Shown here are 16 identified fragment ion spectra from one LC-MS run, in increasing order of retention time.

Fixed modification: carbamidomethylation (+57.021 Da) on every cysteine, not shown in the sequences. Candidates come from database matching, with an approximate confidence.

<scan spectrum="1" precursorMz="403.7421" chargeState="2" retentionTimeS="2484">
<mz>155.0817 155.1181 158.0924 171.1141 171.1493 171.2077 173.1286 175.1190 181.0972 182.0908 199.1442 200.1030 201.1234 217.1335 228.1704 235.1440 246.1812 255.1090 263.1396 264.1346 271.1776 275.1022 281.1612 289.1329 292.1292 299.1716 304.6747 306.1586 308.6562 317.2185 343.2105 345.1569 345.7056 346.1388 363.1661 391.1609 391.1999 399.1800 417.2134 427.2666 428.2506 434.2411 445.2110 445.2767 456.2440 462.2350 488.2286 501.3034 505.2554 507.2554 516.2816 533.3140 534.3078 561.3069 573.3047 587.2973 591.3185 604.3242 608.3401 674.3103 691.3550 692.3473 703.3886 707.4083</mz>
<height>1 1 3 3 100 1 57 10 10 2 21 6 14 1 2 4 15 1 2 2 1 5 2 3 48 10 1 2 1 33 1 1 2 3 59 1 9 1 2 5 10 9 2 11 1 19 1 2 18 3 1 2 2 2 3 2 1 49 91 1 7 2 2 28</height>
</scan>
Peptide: VVYQAVK
ID confidence: 0.99
Cleavages seen: 5 of 6
Protein's organism: Ruegeria pomeroyi
Observed mass: 805.470 Da
Fragment matches:
  171.11 int. AV
  171.15 a2
  199.14 b2
  200.10 int. QA
  228.17 y2-H2O
  235.14 int. VY-CO
  246.18 y2
  263.14 int. VY
  264.13 int. YQ-CO
  292.13 int. YQ
  299.17 int. QAV
  304.67 y5++
  317.22 y3
  363.17 int. YQA
  391.20 int. VYQ
  427.27 y4-H2O
  428.25 y4-NH3
  445.28 y4
  462.24 int. VYQA
  561.31 b5
  591.32 y5-NH3
  608.34 y5
  707.41 y6

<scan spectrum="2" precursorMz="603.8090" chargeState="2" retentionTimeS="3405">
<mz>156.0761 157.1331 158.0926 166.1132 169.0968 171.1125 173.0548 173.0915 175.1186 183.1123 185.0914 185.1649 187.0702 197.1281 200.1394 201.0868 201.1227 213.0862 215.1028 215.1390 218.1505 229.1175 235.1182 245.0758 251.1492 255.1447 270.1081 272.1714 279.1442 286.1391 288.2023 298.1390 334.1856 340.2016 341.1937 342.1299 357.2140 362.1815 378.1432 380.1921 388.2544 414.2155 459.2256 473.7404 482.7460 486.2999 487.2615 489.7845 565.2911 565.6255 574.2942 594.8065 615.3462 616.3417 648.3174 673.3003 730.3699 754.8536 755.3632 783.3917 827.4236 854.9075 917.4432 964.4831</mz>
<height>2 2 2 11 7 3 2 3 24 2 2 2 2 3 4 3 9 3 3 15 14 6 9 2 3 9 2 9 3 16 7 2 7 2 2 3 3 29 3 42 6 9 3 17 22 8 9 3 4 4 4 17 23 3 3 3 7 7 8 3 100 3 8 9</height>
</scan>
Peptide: EIHPDELTPR
ID confidence: 0.99
Cleavages seen: 7 of 9
Protein's organism: Ruegeria pomeroyi
Observed mass: 1205.603 Da
Fragment matches:
  158.09 y1-NH3
  175.12 y1
  185.09 int. PD-CO
  213.09 int. PD
  215.14 a2
  235.12 int. HP
  245.08 int. DE
  251.15 int. IH
  255.14 y2-NH3
  272.17 y2
  342.13 int. PDE
  362.18 b3-H2O
  380.19 b3
  414.22 y7++
  459.23 b8-H2O++
  473.74 y8-H2O++
  482.75 y8++
  486.30 y4
  594.81 precursor-H2O++
  615.35 y5
  730.37 y6
  827.42 y7
  917.44 b8-H2O
  964.48 y8

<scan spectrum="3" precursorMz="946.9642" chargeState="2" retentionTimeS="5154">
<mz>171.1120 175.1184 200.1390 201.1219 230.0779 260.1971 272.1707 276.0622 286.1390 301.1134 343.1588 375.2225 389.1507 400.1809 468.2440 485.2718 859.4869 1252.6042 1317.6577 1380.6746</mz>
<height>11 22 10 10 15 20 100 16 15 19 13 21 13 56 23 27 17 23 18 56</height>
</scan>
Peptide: VADNITAM[+15.9949]SDGNLTVDLK
ID confidence: 0.90
Cleavages seen: 7 of 17
Protein's organism: Ruegeria pomeroyi
Observed mass: 1891.914 Da
Fragment matches:
  171.11 b2
  260.20 y2
  286.14 b3
  301.11 int. ADN
  343.16 int. DNI
  375.22 y3
  400.18 b4
  859.49 y8
  1380.67 y13

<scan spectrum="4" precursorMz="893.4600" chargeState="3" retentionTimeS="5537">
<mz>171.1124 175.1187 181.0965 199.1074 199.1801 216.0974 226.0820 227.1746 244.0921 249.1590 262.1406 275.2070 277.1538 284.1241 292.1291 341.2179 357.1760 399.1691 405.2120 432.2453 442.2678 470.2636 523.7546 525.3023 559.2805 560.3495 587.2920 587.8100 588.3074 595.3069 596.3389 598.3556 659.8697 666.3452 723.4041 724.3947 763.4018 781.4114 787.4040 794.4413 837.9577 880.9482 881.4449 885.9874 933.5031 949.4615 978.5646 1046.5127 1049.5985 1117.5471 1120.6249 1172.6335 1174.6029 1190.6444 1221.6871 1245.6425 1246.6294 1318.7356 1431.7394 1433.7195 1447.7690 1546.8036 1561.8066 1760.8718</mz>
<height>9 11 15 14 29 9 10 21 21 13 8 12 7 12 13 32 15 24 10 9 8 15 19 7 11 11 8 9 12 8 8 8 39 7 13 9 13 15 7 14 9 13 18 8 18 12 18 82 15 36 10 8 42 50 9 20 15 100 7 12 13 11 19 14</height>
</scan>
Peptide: KIYQAETVLPTMSVAPGESAEVTTR
ID confidence: 0.90
Cleavages seen: 6 of 24
Protein's organism: Ruegeria pomeroyi
Observed mass: 2677.358 Da
Fragment matches:
  175.12 y1
  284.12 int. PGE
  405.21 int. IYQ
  523.75 y10++
  559.28 y11++
  588.31 y5-NH3
  763.40 y7
  781.41 b14++
  933.50 b8
  949.46 y9
  1046.51 y10
  1117.55 y11
  1561.81 b14

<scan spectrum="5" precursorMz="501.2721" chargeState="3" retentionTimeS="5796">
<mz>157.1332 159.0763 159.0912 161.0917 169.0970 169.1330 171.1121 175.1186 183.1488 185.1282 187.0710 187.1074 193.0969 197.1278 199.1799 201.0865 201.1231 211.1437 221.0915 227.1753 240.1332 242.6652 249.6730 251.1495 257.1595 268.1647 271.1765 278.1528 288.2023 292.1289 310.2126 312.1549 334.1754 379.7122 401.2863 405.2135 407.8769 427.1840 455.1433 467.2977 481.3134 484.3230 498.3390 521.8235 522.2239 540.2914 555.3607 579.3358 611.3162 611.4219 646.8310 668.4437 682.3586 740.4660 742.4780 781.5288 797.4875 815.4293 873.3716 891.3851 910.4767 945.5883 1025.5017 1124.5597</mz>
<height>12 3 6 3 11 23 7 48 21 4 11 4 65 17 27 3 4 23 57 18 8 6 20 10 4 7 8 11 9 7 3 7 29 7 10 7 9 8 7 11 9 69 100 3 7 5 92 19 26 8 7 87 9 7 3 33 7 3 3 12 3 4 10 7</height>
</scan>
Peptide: EKGENFGEIPLLR
ID confidence: 0.99
Cleavages seen: 7 of 12
Protein's organism: Ruegeria pomeroyi
Observed mass: 1500.794 Da
Fragment matches:
  175.12 y1
  240.13 b2-H2O
  249.67 y4++
  271.18 y2-NH3
  288.20 y2
  401.29 y3
  427.18 b4-NH3
  481.31 y4-NH3
  498.34 y4
  611.42 y5
  740.47 y6
  797.49 y7
  873.37 b8-H2O
  891.39 b8
Looks chimeric with: LPAPVDDIAAHLDR [z=3] - b2 211.14, y4 540.29, y6 682.36, y8 910.48, y9 1025.50, y10 1124.56

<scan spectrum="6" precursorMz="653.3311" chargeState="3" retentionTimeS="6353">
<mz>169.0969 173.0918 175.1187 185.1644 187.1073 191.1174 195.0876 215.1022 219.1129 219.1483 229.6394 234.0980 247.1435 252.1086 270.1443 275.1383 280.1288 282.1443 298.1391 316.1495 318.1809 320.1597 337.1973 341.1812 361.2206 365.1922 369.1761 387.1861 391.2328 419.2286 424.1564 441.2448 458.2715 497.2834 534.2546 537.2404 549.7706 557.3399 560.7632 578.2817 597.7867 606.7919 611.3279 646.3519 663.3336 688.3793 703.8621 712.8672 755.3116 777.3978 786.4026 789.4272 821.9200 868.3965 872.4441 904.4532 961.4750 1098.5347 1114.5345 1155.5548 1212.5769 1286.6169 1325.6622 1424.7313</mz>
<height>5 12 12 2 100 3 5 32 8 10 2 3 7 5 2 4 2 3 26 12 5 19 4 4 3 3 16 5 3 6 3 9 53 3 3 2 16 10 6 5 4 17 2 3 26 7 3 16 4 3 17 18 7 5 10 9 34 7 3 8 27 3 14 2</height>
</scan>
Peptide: DVTAFVLGGHGDTMVPSVR
ID confidence: 0.99
Cleavages seen: 16 of 18
Protein's organism: Ruegeria pomeroyi
Observed mass: 1956.971 Da
Fragment matches:
  173.09 int. TA
  175.12 y1
  187.11 a2
  191.12 int. AF-CO
  195.09 int. GH
  215.10 b2
  219.11 int. AF
  219.15 int. FV-CO
  229.64 y4++
  247.14 int. FV
  252.11 int. GGH
  298.14 b3-H2O
  316.15 b3
  318.18 int. AFV
  320.16 int. TAF
  361.22 y3
  365.19 int. LGGH
  369.18 b4-H2O
  387.19 b4
  419.23 int. VTAF
  441.24 y4-NH3
  458.27 y4
  534.25 b5
  549.77 y10++
  557.34 y5
  578.28 y11++
  597.79 y12-H2O++
  606.79 y12++
  663.33 y13++
  688.38 y6
  703.86 y14-H2O++
  712.87 y14++
  777.40 y15-H2O++
  786.40 y15++
  789.43 y7
  821.92 y16++
  872.44 y17++
  904.45 y8
  961.48 y9
  1098.53 y10
  1155.55 y11
  1212.58 y12
  1325.66 y13
  1424.73 y14

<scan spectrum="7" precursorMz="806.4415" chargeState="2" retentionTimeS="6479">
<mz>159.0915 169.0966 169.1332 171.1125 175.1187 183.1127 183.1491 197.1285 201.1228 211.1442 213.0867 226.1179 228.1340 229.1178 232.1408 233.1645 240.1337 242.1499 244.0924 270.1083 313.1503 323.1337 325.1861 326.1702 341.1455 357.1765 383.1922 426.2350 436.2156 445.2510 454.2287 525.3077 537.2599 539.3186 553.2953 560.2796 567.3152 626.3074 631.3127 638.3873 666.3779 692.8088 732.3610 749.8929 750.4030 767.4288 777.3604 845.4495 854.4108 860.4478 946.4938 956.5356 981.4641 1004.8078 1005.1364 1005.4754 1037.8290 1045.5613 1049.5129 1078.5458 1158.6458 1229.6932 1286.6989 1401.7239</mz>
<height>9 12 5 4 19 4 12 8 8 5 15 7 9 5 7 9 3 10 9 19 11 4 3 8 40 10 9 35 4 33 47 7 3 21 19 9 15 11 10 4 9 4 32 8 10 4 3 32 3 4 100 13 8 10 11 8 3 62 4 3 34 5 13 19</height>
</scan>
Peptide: LPDGALVTLTADAAAGR
ID confidence: 0.99
Cleavages seen: 14 of 16
Protein's organism: Ruegeria pomeroyi
Observed mass: 1610.868 Da
Fragment matches:
  175.12 y1
  183.11 int. VT-H2O
  183.15 a2
  201.12 int. VT
  211.14 b2
  213.09 int. PD
  232.14 y2
  242.15 int. GAL
  244.09 int. DGA
  270.11 int. PDG
  326.17 b3
  341.15 int. PDGA
  357.18 int. DGAL
  383.19 b4
  426.24 a5
  436.22 b5-H2O
  445.25 y5
  454.23 b5
  539.32 a6
  553.30 int. PDGALV
  560.28 y6
  567.32 b6
  631.31 y7
  638.39 a7
  666.38 b7
  732.36 y8
  749.89 y16++
  767.43 b8
  845.45 y9
  946.49 y10
  1045.56 y11
  1158.65 y12
  1229.69 y13
  1286.70 y14
  1401.72 y15

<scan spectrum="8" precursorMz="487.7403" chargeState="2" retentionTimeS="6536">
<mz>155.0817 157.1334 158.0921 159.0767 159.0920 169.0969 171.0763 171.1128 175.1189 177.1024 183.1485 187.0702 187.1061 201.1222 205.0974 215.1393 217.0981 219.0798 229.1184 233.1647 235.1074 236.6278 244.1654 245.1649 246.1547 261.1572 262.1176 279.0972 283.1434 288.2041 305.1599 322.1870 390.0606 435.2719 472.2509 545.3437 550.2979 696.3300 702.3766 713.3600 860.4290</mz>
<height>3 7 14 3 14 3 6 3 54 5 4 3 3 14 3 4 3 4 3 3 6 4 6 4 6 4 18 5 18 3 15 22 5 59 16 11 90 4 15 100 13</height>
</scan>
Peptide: GGFYDIFR
ID confidence: 0.99
Cleavages seen: 6 of 7
Protein's organism: Ruegeria pomeroyi
Observed mass: 973.466 Da
Fragment matches:
  158.09 y1-NH3
  175.12 y1
  177.10 int. GF-CO
  201.12 int. DI-CO
  205.10 int. GF
  229.12 int. DI
  233.16 int. IF-CO
  261.16 int. IF
  262.12 b3
  279.10 int. YD
  305.16 y2-NH3
  322.19 y2
  435.27 y3
  550.30 y4
  696.33 y5-NH3
  713.36 y5
  860.43 y6

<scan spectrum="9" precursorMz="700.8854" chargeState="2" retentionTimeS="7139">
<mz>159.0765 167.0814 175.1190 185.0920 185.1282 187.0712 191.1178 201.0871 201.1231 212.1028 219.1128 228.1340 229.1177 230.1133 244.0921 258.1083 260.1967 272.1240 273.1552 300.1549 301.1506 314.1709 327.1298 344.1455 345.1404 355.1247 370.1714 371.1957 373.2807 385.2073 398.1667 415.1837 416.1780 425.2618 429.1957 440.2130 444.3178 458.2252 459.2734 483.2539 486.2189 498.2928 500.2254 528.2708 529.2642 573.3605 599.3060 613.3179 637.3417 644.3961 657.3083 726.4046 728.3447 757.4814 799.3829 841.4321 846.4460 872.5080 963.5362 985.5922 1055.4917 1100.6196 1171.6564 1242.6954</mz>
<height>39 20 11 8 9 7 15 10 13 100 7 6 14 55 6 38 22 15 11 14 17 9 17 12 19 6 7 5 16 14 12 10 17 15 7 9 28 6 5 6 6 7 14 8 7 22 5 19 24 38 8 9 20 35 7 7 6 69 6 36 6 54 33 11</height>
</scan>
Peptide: ASAADLDLAEALLK
ID confidence: 0.99
Cleavages seen: 11 of 13
Protein's organism: Ruegeria pomeroyi
Observed mass: 1399.756 Da
Fragment matches:
  159.08 b2
  185.13 int. LA
  187.07 int. AD
  201.09 int. AE
  201.12 int. DL-CO
  212.10 b3-H2O
  229.12 int. DL
  230.11 b3
  258.11 int. AAD
  260.20 y2
  272.12 int. AEA
  273.16 a4
  300.15 int. ADL
  301.15 b4
  314.17 int. LAE
  344.15 int. DLD
  345.14 int. SAAD
  373.28 y3
  385.21 int. LAEA
  398.17 b5-H2O
  415.18 int. ADLD
  416.18 b5
  429.20 int. DLAE
  444.32 y4
  529.26 b6
  573.36 y5
  644.40 y6
  757.48 y7
  872.51 y8
  985.59 y9
  1100.62 y10
  1171.66 y11
  1242.70 y12

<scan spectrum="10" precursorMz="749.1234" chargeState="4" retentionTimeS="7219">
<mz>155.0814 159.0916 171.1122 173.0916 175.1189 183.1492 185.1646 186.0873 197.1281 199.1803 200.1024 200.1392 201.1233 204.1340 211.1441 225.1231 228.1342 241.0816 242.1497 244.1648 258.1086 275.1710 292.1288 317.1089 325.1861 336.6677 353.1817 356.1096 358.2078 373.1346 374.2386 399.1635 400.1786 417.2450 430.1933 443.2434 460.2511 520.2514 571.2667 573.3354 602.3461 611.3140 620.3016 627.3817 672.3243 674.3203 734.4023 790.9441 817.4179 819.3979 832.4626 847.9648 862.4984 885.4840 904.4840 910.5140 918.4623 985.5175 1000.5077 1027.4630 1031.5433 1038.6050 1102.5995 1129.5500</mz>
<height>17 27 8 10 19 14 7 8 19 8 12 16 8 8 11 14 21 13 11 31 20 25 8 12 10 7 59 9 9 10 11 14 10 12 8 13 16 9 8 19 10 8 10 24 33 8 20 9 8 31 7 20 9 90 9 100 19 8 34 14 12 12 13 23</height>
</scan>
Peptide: AGAPLGHDFCCINLSDNLKPWPLIER
ID confidence: 0.90
Cleavages seen: 9 of 25
Protein's organism: Ruegeria pomeroyi
Observed mass: 2992.464 Da
Fragment matches:
  159.09 Imm-W
  175.12 y1
  200.10 b3
  317.11 int. SDN
  417.25 y3
  430.19 int. NLSD
  520.25 int. PLGHD
  627.38 y5
  734.40 y12++
  790.94 y13++
  847.96 y14++
  910.51 y7
  1038.61 y8
  1129.55 y18-NH3++
Looks chimeric with: AGAQGWAAEQGIALVFPDTSPR [z=3] - y4 460.25, y7 819.40, y8 918.46, b11 1027.46

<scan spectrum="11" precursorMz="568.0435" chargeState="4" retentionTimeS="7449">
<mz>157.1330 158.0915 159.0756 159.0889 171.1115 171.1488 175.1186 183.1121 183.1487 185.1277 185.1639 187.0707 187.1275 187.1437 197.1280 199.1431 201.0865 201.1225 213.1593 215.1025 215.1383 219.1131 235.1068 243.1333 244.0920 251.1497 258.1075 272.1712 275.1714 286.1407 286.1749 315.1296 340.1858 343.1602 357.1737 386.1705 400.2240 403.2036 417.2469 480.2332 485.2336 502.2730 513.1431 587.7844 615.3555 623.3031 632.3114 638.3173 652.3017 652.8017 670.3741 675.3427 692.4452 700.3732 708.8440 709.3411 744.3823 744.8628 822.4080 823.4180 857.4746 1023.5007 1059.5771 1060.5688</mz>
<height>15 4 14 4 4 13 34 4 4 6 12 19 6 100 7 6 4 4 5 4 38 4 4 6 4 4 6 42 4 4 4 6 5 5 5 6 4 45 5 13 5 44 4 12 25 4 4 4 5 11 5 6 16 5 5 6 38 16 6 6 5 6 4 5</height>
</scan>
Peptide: GAVDAAFAEAAHVTTLELVNNR
ID confidence: 0.90
Cleavages seen: 8 of 21
Protein's organism: Ruegeria pomeroyi
Observed mass: 2268.145 Da
Fragment matches:
  158.09 y1-NH3
  175.12 y1
  258.11 int. DAA
  286.14 int. AVD
  343.16 b4
  357.17 int. AVDA
  403.20 y3
  485.23 b6
  502.27 y4
  615.36 y5
  857.47 y7
  1059.58 y9

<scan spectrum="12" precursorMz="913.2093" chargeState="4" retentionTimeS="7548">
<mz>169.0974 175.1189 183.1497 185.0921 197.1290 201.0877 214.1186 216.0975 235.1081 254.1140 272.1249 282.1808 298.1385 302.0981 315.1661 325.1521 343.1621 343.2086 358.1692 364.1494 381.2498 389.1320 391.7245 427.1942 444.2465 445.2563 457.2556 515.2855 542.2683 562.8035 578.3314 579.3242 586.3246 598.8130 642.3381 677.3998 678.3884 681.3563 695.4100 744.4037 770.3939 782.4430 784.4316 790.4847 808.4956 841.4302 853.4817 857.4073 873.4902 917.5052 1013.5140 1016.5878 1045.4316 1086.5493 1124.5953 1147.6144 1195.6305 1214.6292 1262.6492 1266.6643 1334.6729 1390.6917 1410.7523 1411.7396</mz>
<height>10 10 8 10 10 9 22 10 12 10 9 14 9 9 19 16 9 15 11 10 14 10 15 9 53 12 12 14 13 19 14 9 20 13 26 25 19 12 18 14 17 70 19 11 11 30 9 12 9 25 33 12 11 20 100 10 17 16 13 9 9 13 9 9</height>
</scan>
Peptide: VNTPIAVLLEDGESADDIASASSGAAAPSSAPVAAPAEK
ID confidence: 0.90
Cleavages seen: 13 of 38
Protein's organism: Ruegeria pomeroyi
Observed mass: 3648.808 Da
Fragment matches:
  169.10 int. AP
  185.09 int. PS
  197.13 int. PV
  201.09 int. AE
  214.12 b2
  216.10 int. NT
  254.11 int. PSS-H2O
  272.12 int. PSS
  282.18 int. PIA
  298.14 b3-NH3
  302.10 int. EDG
  315.17 b3
  343.16 int. APSS
  381.25 int. PIAV
  389.13 int. DGES
  391.72 y8++
  444.25 y4
  515.29 y5
  562.80 y12++
  578.33 b6-H2O
  586.32 y6
  677.40 b7-H2O
  678.39 b7-NH3
  695.41 b7
  782.44 y8
  790.48 b8-H2O
  808.50 b8
  853.48 y9
  1013.51 y23++
  1124.60 y12
  1195.63 y13
  1266.66 y14
  1334.67 b13-NH3
Looks chimeric with: AGIDKAEVSETILGQVLTAAQGQNPAR [z=3] - y1 175.12, y3 343.21, y4 457.26, y6 642.34, y7 770.39, y8 841.43, b12 1214.63, y14 1410.75

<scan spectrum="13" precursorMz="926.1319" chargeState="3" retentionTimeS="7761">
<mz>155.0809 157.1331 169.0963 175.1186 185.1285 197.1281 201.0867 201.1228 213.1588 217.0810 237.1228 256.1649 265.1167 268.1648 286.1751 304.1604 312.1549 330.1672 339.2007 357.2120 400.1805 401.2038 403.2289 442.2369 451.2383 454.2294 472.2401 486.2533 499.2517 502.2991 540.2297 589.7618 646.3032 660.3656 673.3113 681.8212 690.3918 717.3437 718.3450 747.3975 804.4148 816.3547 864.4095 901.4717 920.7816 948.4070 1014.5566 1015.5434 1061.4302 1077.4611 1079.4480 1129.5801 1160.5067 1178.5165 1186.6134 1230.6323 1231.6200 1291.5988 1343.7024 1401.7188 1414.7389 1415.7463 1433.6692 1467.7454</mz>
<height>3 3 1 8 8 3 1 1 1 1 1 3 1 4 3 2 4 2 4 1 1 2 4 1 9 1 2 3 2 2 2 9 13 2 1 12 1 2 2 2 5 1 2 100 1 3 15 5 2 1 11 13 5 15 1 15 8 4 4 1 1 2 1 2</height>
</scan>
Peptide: IATAESCTGGMVIAALTDIPGSSAVVER
ID confidence: 0.99
Cleavages seen: 21 of 27
Protein's organism: Ruegeria pomeroyi
Observed mass: 2775.374 Da
Fragment matches:
  155.08 int. PG
  157.13 a2
  175.12 y1
  185.13 b2
  201.09 int. AE
  213.16 int. VI
  217.08 int. ES
  256.16 int. IAA
  268.16 b3-H2O
  286.18 b3
  304.16 y2
  312.15 int. LTD-H2O
  330.17 int. LTD
  339.20 b4-H2O
  357.21 b4
  400.18 int. PGSSA
  401.20 int. ALTD
  403.23 y3
  442.24 y9-H2O++
  451.24 y9++
  486.25 b5
  499.25 int. PGSSAV
  502.30 y4
  660.37 y6
  747.40 y7
  804.41 y8
  816.35 b8-H2O
  901.47 y9
  948.41 b10
  1014.56 y10
  1061.43 b11-H2O
  1079.45 b11
  1129.58 y11
  1160.51 b12-H2O
  1178.52 b12
  1230.63 y12
  1291.60 b13
  1343.70 y13
  1414.74 y14
  1415.75 y14 isotope
  1433.67 b15

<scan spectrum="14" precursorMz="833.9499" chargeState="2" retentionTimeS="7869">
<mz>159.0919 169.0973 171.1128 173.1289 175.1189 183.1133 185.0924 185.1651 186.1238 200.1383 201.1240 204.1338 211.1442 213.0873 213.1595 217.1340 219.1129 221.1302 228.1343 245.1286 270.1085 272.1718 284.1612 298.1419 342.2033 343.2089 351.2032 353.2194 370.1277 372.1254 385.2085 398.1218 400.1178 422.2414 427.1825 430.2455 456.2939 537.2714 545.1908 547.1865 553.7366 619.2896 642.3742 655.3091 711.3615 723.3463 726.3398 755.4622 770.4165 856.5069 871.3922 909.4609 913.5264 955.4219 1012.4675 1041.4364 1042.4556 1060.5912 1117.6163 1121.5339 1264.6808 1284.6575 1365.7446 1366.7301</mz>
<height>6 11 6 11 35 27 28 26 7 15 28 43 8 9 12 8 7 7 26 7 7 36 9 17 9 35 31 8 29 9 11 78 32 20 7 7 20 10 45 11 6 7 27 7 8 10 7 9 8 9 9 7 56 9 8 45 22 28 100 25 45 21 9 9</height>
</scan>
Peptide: VTTTFGFGTLWLAPR
ID confidence: 0.99
Cleavages seen: 13 of 14
Protein's organism: Ruegeria pomeroyi
Observed mass: 1665.885 Da
Fragment matches:
  159.09 Imm-W
  169.10 int. AP
  173.13 a2
  175.12 y1
  183.11 b2-H2O
  201.12 b2
  272.17 y2
  284.16 b3-H2O
  343.21 y3
  385.21 b4-H2O
  456.29 y4
  642.37 y5
  755.46 y6
  856.51 y7
  913.53 y8
  1060.59 y9
  1117.62 y10
  1264.68 y11
  1365.74 y12

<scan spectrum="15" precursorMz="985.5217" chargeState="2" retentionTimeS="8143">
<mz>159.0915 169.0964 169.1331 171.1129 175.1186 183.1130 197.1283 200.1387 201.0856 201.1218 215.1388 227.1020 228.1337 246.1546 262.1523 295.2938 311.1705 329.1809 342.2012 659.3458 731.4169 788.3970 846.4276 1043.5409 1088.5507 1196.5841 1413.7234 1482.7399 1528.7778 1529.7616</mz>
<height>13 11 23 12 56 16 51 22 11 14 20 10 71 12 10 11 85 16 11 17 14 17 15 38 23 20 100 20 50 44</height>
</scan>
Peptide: NLTIDPVEIEDAIWVSR
ID confidence: 0.90
Cleavages seen: 6 of 16
Protein's organism: Ruegeria pomeroyi
Observed mass: 1969.029 Da
Fragment matches:
  159.09 Imm-W
  169.13 int. PV-CO
  175.12 y1
  197.13 int. PV
  200.14 a2
  215.14 int. LT
  228.13 b2
  262.15 y2
  311.17 b3-H2O
  329.18 b3
  342.20 int. VEI
  731.42 y6
  1413.72 y12

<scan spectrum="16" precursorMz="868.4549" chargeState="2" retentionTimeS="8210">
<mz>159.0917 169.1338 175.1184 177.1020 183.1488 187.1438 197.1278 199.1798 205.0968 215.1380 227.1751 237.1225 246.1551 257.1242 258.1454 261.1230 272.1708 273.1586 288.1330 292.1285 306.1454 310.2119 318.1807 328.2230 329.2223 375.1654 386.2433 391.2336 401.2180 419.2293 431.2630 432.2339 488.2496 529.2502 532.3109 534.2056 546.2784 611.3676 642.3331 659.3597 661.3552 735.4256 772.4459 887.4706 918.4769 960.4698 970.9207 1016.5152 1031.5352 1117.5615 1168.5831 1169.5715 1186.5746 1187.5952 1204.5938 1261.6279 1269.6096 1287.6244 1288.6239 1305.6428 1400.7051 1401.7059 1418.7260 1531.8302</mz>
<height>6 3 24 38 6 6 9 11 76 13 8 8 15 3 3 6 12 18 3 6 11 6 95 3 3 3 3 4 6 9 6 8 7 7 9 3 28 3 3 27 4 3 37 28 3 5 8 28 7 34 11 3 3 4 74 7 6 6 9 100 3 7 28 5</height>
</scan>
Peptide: GFLLTSTEDIINWAR
ID confidence: 0.99
Cleavages seen: 13 of 14
Protein's organism: Ruegeria pomeroyi
Observed mass: 1734.895 Da
Fragment matches:
  159.09 Imm-W
  175.12 y1
  177.10 a2
  187.14 int. LT-CO
  197.13 int. LT-H2O
  199.18 int. LL-CO
  205.10 b2
  215.14 int. LT
  227.18 int. LL
  246.16 y2
  310.21 int. LLT-H2O
  318.18 b3
  328.22 int. LLT
  431.26 b4
  432.23 y3
  529.25 y4-NH3
  532.31 b5
  546.28 y4
  642.33 y5-NH3
  659.36 y5
  772.45 y6
  887.47 y7
  1016.52 y8
  1117.56 y9
  1186.57 y10-H2O
  1204.59 y10
  1288.62 y11-NH3
  1305.64 y11
  1400.71 y12-H2O
  1401.71 y12-NH3
  1418.73 y12

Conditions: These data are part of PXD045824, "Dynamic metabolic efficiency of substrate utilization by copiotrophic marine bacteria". Species in the dataset: Alteromonas macleodii and Ruegeria pomeroyi DSS-3. Recorded for this sample: strain: DSS-3; material: cells; medium: acetate. Proteins were subjected to digestion with trypsin. Data acquired on Orbitrap Fusion.